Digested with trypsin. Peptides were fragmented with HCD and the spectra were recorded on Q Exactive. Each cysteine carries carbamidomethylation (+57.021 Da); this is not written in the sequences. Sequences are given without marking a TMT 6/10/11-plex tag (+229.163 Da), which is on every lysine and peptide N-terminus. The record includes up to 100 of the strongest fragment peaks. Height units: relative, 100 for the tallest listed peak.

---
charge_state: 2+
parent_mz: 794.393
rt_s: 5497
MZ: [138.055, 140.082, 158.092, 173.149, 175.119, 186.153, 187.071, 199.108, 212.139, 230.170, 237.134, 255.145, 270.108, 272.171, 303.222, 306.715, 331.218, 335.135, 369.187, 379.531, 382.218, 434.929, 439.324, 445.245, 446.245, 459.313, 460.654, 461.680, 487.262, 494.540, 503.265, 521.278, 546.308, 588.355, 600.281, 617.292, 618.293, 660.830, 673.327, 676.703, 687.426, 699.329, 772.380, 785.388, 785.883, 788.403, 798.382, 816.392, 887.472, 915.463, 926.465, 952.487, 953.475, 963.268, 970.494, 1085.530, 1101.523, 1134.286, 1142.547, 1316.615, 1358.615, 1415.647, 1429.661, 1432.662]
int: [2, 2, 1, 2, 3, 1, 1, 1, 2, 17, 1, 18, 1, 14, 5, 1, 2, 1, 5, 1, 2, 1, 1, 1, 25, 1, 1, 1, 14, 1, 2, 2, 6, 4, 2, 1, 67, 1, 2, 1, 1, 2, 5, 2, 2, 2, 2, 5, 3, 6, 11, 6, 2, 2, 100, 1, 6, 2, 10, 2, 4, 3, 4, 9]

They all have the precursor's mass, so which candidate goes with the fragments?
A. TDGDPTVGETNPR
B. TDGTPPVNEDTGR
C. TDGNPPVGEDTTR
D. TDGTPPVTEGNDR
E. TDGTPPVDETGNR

Pick A, TDGDPTVGETNPR. Matched b and y ions: 15 for A, 6 for B, 6 for C, 6 for D and 6 for E.

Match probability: 99%
Peak labels: 158.09 y1-NH3 | 175.12 y1 | 187.07 internal-GE | 199.11 internal-PT | 230.17 cleaved tag | 255.15 y2-NH3 | 270.11 internal-GDP | 272.17 y2 | 303.22 a1 | 331.22 b1 | 369.19 y3-NH3 | 446.25 b2 | 487.26 y4 | 503.27 b3 | 600.28 b4-H2O | 618.29 b4 | 673.33 y6 | 785.39 prec-H2O^2 | 785.88 prec-NH3^2 | 788.40 a6 | 798.38 b6-H2O | 816.39 b6 | 887.47 a7 | 915.46 b7 | 952.49 y9-H2O | 953.48 y9-NH3 | 970.49 y9 | 1085.53 y10 | 1101.52 b9 | 1142.55 y11 | 1316.62 b11